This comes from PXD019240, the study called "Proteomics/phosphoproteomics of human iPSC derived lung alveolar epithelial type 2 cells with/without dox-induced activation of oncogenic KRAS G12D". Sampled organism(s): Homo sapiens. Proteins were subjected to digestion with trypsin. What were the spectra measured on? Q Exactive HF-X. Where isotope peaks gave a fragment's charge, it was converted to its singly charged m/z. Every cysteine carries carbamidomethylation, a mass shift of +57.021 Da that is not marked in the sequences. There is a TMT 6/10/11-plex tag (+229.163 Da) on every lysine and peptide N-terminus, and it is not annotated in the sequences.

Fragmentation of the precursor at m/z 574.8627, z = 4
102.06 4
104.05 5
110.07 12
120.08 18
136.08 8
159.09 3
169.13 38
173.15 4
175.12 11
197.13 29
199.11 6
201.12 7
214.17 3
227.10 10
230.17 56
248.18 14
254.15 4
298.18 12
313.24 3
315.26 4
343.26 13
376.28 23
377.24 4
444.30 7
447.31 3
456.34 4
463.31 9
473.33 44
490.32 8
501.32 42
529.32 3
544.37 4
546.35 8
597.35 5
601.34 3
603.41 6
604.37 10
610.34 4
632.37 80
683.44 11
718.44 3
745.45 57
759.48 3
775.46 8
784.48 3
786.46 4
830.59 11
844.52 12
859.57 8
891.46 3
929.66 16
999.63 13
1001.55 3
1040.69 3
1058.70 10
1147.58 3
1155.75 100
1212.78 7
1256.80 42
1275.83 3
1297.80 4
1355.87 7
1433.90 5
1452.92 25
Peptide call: LSAMLVPVTPEVKPK
Confidence: almost certain, 99%
Mods: only the fixed ones
Monoisotopic mass: 2295.4208 Da
Mass error: +0.4 ppm
Explained intensity: 74%
Backbone bonds with an ion: 13 of 14
Protein match: High mobility group nucleosome-binding domain-containing protein 5 (HMGN5, P82970)
Organism: Homo sapiens
Peak labels:
102.06 4 E immonium
104.05 5 M immonium
110.07 12 ?
120.08 18 ?
136.08 8 ?
159.09 3 ?
169.13 38 int VP-CO
173.15 4 ?
175.12 11 ?
197.13 29 int VP
199.11 6 int TP
201.12 7 int VT
214.17 3 ?
227.10 10 int PE
230.17 56 intact tag
248.18 14 ?
254.15 4 ?
298.18 12 int PVT
313.24 3 ?
315.26 4 a1
343.26 13 b1
376.28 23 y1
377.24 4 ?
444.30 7 ?
447.31 3 ?
456.34 4 ?
463.31 9 ?
473.33 44 y2
490.32 8 ?
501.32 42 b3
529.32 3 ?
544.37 4 ?
546.35 8 ?
597.35 5 ?
601.34 3 ?
603.41 6 ?
604.37 10 a4
610.34 4 ?
632.37 80 b4
683.44 11 ?
718.44 3 ?
745.45 57 b5
759.48 3 ?
775.46 8 ?
784.48 3 ?
786.46 4 ?
830.59 11 y3
844.52 12 b6
859.57 8 ?
891.46 3 ?
929.66 16 y4
999.63 13 ?
1001.55 3 ?
1040.69 3 y5-H2O
1058.70 10 y5
1147.58 3 ?
1155.75 100 y6
1212.78 7 ?
1256.80 42 y7
1275.83 3 ?
1297.80 4 ?
1355.87 7 y8
1433.90 5 ?
1452.92 25 y9